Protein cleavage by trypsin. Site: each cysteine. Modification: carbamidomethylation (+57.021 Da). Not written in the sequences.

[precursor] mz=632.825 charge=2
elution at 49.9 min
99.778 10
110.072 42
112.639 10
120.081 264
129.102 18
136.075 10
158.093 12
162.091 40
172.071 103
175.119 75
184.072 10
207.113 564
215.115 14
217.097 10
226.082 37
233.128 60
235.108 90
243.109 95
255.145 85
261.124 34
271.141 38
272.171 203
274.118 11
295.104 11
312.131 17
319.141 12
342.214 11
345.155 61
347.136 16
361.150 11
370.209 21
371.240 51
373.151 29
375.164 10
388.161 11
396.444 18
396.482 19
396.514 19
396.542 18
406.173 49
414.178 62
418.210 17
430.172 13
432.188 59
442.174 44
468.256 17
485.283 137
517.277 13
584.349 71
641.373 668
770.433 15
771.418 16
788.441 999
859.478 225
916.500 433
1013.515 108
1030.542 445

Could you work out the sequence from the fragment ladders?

The precursor ion at m/z 632.825 carries charge 2+, so its neutral mass is 1263.635 Da.

y ions: C-terminus first, starting mass water plus a proton (19.018):
y1 175.119: +156.101 = R
y2 272.171: +97.052 = P
y3 371.240: +99.069 = V
y4 485.283: +114.043 = N
y5 584.349: +99.066 = V
y6 641.373: +57.024 = G
y7 788.441: +147.068 = F
y8 859.478: +71.037 = A
y9 916.500: +57.022 = G
y10 1030.542: +114.042 = N
From: last y ion; to: whole peptide (MH+); difference: 234.10 = tentatively A + Y, or F + S, or H + P, order unknown

Start at 1.007 (a proton) and follow the b series from the N-terminus:
b2 235.108: +234.101 = tentatively A + Y, or F + S, or H + P, order unknown
b4 406.173: +171.065 = tentatively G + N, order unknown

These singly charged ions give only part of the sequence: <gap 234.101>NGAFGVNVPR.

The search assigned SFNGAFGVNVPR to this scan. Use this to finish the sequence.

SF accounts for the 234.101 gap (calc. 234.100).
Its calculated mass is 1263.636 Da, and the precursor gives 1263.635.

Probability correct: 0.99
Assigned peaks: 120.081 -> imm. F, 158.093 -> y1-NH3+, 172.071 -> internal NG, 175.119 -> y1+, 207.113 -> a2+, 217.097 -> b2-H2O+, 235.108 -> b2+, 243.109 -> internal NGA, 255.145 -> y2-NH3+, 271.141 -> internal GVN, 272.171 -> y2+, 319.141 -> internal FNG, 370.209 -> internal GVNV, 371.240 -> y3+, 388.161 -> b4-H2O+, 406.173 -> b4+, 418.210 -> internal FGVN, 468.256 -> y4-NH3+, 485.283 -> y4+, 584.349 -> y5+, 641.373 -> y6+, 771.418 -> y7-NH3+, 788.441 -> y7+, 859.478 -> y8+, 916.500 -> y9+, 1013.515 -> y10-NH3+, 1030.542 -> y10+